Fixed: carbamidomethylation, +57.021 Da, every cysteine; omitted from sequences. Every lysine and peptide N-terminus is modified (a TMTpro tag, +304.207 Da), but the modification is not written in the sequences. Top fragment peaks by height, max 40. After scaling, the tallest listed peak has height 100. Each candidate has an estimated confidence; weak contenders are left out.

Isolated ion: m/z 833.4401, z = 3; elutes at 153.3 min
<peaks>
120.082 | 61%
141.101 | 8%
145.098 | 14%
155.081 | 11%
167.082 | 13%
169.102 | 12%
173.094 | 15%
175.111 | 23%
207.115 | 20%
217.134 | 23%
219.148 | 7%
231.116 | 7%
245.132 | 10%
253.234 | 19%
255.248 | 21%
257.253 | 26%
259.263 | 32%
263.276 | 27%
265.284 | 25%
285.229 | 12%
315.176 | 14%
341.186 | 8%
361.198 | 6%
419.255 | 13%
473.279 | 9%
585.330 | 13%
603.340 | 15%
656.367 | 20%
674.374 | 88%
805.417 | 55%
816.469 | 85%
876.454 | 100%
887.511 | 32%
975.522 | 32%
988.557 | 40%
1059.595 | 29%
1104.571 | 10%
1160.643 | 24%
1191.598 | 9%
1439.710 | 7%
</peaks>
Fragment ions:
  120.08 F immonium
  419.26 b1
  473.28 y4
  585.33 b3-H2O
  603.34 b3
  656.37 b4-H2O
  674.37 b4
  805.42 b5
  816.47 y7
  876.45 b6
  887.51 y8
  975.52 b7
  988.56 y9
  1059.60 y10
  1104.57 b8
  1160.64 y11
  1191.60 b9
  1439.71 b11
Hits:
#1 NPSAMAVESFTATAPFVQIGR | secure
Chemical formula: C105[13C]7H177N27[15N]2O33S; Precursor error: +1.0 ppm; Intensity explained: 64%; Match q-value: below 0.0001; Protein's organism: Cricetulus griseus; Order taken from the database: P2-S3, P15-V17, Q18-R21

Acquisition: Source organism: Cricetulus griseus. Cell pellets lysed in RIPA, reduced/alkylated, on-bead trypsin digestion (KingFisher), TMTpro 16plex labeling, mixed, high-pH reversed-phase fractionation; nanoLC on Aurora C18 column with timsTOF Pro in DDA-PASEF positive mode. Sample details: run type: fraction series; strain: CHO-K1 GS; material: cells; extract: tryptic peptides, high pH reversed-phase fraction; fraction: fraction 4. Proteolytic enzyme: trypsin. Instrument for these spectra: timsTOF Pro.